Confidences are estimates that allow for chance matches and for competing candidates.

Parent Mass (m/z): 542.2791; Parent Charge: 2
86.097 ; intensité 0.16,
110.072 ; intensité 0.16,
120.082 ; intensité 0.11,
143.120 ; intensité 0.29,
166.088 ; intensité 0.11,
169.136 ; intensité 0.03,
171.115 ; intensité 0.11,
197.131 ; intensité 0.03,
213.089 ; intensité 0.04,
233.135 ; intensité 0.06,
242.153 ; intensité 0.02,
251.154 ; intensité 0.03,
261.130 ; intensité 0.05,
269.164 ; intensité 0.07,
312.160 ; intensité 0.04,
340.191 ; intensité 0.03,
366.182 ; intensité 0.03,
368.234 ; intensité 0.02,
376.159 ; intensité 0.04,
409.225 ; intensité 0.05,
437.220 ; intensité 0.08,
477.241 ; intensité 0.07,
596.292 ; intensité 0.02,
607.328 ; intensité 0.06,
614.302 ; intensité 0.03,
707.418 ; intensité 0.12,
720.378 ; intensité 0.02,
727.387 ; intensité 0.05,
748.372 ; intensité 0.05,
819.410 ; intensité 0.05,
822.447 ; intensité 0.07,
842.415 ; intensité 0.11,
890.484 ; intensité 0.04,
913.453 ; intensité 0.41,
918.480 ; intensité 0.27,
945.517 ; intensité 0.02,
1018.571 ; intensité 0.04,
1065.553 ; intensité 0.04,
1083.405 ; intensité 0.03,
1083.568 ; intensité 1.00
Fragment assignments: 1083.568 parent+, 913.453 y8+, 143.120 a2+, 918.480 b9+, 110.072 imm(H), 86.097 imm(L/I), 842.415 y7+, 171.115 b2+, 166.088 y1+, 120.082 imm(F), 437.220 int(ADLH), 477.241 y4+, 607.328 b6+, 727.387 y6+, 819.410 b8+, 312.160 int(PDV), 213.089 int(PD), 890.484 a9+, 366.182 int(DLH), 251.154 int(LH), 614.302 y5+, 242.153 b3+, 596.292 y5-H2O+
Putative peptide: GLADLHPDVF, probability 0.99
Molecular formula: C50H74N12O15
Share of listed intensity explained: 81%
Backbone bonds with an ion: 7 of 9
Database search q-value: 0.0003
Source protein: Large ribosomal subunit protein uL4m (MRPL4, Q9BYD3)
Residues: 78-87
Species: Homo sapiens
Neutral mass: 1082.544 Da
Order not shown by the fragments: G1-L2, P7-D8
Probable co-eluting peptide: M(ox)LDPLEVHL, charge 2, m/z 541.78; its peaks: 261.130 b2+, 269.164 y2+, 368.234 y3+, 376.159 b3+, 707.418 y6+, 822.447 y7+

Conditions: Source species: Homo sapiens. Recorded for this sample: run type: fraction series; strain: SK-N-MC expressing HLA-A*02:01; material: cells; health: Ewing sarcoma; treatment: untreated; extract: HLA class I peptides (bb7.2 immunoprecipitation); fraction: 6. Enzyme field: none; sample not digested. Data were collected on Orbitrap Fusion.